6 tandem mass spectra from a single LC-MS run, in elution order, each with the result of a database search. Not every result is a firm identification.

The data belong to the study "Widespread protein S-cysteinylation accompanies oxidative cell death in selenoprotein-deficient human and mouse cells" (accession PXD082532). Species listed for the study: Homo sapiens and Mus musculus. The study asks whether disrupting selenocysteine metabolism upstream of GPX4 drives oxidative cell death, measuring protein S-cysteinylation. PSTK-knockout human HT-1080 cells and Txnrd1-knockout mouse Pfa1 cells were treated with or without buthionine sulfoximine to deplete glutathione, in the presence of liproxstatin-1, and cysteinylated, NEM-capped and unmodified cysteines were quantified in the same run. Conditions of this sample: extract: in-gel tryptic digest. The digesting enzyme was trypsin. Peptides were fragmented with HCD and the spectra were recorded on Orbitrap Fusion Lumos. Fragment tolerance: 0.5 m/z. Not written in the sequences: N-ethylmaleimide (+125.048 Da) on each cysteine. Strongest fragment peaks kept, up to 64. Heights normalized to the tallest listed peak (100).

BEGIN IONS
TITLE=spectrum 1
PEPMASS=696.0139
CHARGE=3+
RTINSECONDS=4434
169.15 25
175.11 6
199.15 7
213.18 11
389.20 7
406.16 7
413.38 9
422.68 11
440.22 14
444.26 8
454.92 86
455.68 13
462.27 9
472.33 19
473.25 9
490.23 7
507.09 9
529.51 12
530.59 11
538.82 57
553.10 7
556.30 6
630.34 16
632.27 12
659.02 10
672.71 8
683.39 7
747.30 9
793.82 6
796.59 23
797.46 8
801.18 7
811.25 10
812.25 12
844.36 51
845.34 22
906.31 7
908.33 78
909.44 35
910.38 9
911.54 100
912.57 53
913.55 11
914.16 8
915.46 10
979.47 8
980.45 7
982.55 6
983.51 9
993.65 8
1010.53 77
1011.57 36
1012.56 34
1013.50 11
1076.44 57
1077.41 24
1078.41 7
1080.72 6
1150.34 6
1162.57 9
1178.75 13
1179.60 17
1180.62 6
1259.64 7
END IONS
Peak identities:
y1 +R: 175.11
y4 +TGE: 462.27
y7 +DM(+15.99)S: 811.25
y7 2+: 406.16
y8 +P: 908.33
y8 2+: 454.92
y9 +A: 979.47
y9 2+: 490.23
y10 +P: 1076.44
y10 2+: 538.82
b4: 472.33
b5 +G: 529.51
b7 +PG: 683.39
b8 +I: 796.59
b9 +D: 911.54
b10 +V: 1010.53
b12 +PA: 1178.75
b10-NH3: 993.65
b8 iso1: 797.46
y8 iso1: 909.44
b9 iso1: 912.57
b10 iso1: 1011.57
y10 iso1: 1077.41
Hits:
#1 (+26.02)-KGFIGPGIDVPAPDM(+15.99)STGER | speculative
Measured neutral mass: 2085.020 Da

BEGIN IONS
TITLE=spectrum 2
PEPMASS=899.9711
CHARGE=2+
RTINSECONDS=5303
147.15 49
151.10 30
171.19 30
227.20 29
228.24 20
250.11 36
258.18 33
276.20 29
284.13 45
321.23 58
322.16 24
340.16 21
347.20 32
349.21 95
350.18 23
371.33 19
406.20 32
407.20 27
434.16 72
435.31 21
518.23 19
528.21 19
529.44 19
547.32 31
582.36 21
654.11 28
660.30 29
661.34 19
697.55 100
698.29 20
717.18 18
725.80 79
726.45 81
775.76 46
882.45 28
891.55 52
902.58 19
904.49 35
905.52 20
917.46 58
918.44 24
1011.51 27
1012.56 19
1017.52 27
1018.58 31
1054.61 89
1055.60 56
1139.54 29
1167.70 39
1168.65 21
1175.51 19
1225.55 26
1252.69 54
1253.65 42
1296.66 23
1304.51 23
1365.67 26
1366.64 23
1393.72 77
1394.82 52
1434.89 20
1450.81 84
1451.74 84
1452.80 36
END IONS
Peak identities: no assignments
Hits: unassigned
Measured neutral mass: 1797.928 Da

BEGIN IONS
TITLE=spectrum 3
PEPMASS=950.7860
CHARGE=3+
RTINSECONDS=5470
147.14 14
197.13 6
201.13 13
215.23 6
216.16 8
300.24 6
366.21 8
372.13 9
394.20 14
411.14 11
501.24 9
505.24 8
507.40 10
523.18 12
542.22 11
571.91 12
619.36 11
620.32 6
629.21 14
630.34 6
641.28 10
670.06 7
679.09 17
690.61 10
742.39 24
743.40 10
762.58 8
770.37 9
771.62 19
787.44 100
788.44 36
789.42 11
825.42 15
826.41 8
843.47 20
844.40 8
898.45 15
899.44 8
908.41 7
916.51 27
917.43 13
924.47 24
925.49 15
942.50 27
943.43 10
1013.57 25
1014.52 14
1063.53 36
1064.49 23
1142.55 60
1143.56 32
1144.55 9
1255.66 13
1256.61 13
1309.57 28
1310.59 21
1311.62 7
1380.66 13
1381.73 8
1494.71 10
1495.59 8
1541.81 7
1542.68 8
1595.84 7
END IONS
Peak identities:
y1 +K: 147.14
y3 2+ +M(+15.99)V: 197.13
b3 +AYH: 372.13
b4 +E: 501.24
b5 +Q: 629.21
b6 +L: 742.39
b7 +T: 843.47
b8 +V: 942.50
b9 +A: 1013.57
b9 2+: 507.40
b10 +E: 1142.55
b10 2+: 571.91
b11 +I: 1255.66
b12 2+ +T: 679.09
b14 +NA: 1541.81
b14 2+: 771.62
b7-H2O: 825.42
b8-H2O: 924.47
b12-H2O 2+: 670.06
b14-H2O 2+: 762.58
b5 iso1: 630.34
b6 iso1: 743.40
b7 iso1: 844.40
b8 iso1: 943.43
b9 iso1: 1014.52
b10 iso1: 1143.56
b11 iso1: 1256.61
b14 iso1: 1542.68
Hits:
#1 AYHEQLTVAEITNACFEPANQM(+15.99)VK picked at isotope +2 | good
Modifications: oxidation on M22; Bond coverage: 13 of 23; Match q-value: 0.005; Measured neutral mass: 2849.336 Da (M+2 peak)

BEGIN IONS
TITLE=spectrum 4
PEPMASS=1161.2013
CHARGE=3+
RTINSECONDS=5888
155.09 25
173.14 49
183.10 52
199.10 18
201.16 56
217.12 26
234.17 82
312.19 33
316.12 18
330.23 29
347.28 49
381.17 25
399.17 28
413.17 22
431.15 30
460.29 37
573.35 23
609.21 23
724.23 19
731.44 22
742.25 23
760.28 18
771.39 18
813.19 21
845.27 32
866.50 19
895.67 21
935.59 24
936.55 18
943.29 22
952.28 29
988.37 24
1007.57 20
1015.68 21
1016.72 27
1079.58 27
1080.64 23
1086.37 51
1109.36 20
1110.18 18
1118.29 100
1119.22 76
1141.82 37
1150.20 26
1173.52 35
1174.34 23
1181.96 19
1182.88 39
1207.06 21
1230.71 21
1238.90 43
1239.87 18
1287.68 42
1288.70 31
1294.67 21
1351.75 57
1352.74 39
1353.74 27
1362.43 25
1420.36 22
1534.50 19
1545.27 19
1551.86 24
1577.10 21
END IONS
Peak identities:
y2 +SK: 234.17
y3 +I: 347.28
y4 +L: 460.29
y5 +L: 573.35
y7 +GT: 731.44
y9 +GM(+15.99): 935.59
y11 +GS: 1079.58
y14 +GGT: 1294.67
y15 +G: 1351.75
y17 +SL: 1551.86
y18 2+ +H: 845.27
y19 2+ +T: 895.67
y20 2+ +L: 952.28
y23 2+ +GFQ: 1118.29
y24 2+ +Q: 1181.96
y25 2+ +L: 1238.90
b2 +ES: 217.12
y3-NH3: 330.23
b2-H2O: 199.10
y9 iso1: 936.55
Hits:
#1 ESESCDCLQGFQLTHSLGGGTGSGM(+15.99)GTLLISK picked at isotope +2 | firm
Modifications: oxidation on M25; Bond coverage: 17 of 31; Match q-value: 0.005; Measured neutral mass: 3480.582 Da (M+2 peak)

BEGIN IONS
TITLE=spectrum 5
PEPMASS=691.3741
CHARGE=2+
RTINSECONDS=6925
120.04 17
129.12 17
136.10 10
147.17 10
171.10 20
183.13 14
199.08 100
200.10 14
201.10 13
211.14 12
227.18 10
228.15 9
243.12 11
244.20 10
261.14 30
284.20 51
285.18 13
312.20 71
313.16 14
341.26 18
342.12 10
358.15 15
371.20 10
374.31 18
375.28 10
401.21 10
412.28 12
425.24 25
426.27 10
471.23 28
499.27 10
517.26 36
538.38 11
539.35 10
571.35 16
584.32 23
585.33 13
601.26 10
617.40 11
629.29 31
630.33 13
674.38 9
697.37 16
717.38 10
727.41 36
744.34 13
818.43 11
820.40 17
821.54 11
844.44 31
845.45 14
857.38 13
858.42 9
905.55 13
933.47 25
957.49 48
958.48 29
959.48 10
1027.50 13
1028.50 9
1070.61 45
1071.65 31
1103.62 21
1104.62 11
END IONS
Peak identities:
y1 +K: 147.17
y2 +N: 261.14
y3 +I: 374.31
y6 +CEL: 844.44
y7 +L: 957.49
y8 +I: 1070.61
b2 +(+26.02)-DG: 199.08
b3 +I: 312.20
b4 +I: 425.24
b5 +L: 538.38
y1-H2O: 129.12
y2-H2O: 243.12
b9-H2O: 1103.62
a2: 171.10
a3: 284.20
b4 iso1: 426.27
y6 iso1: 845.45
y7 iso1: 958.48
y8 iso1: 1071.65
b9-H2O iso1: 1104.62
Hits:
#1 (+26.02)-DGIILCELINK | good
Modifications: an acetaldehyde adduct on the N-terminus; Bond coverage: 7 of 10; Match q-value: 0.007; Measured neutral mass: 1380.734 Da

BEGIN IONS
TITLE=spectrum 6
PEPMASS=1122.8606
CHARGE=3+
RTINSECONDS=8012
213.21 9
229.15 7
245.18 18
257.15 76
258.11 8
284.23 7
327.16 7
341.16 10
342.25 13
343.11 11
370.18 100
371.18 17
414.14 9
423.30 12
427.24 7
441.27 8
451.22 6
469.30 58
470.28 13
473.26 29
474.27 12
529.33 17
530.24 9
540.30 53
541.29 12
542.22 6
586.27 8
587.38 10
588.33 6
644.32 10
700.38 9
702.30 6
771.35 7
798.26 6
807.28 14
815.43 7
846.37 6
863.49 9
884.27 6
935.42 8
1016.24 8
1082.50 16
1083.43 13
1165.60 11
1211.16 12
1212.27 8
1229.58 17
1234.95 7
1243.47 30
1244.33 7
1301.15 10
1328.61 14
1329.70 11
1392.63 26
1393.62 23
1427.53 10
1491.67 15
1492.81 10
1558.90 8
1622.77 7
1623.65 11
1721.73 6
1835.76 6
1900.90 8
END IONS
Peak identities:
y3 +HGK: 341.16
y5 +ST: 529.33
y6 +D: 644.32
y7 +Y: 807.28
y8 +Q: 935.42
y9 +F: 1082.50
y10 +M(+15.99): 1229.58
y11 +Y: 1392.63
y12 +V: 1491.67
y13 +M: 1622.77
y20 2+: 1243.47
b2 +(+42.01)-VD: 257.15
b3 +I: 370.18
b4 +V: 469.30
b5 +A: 540.30
b6 2+ +I: 327.16
b4-H2O: 451.22
a2: 229.15
a3: 342.25
a4: 441.27
b3 iso1: 371.18
b4 iso1: 470.28
b5 iso1: 541.29
y9 iso1: 1083.43
y11 iso1: 1393.62
y12 iso1: 1492.81
Hits:
#1 (+42.01)-VDIVAINDPFIDLNYMVYM(+15.99)FQYDSTHGK | good
Modifications: acetylation on the N-terminus and oxidation on M19; Bond coverage: 16 of 27; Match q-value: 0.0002; Measured neutral mass: 3365.560 Da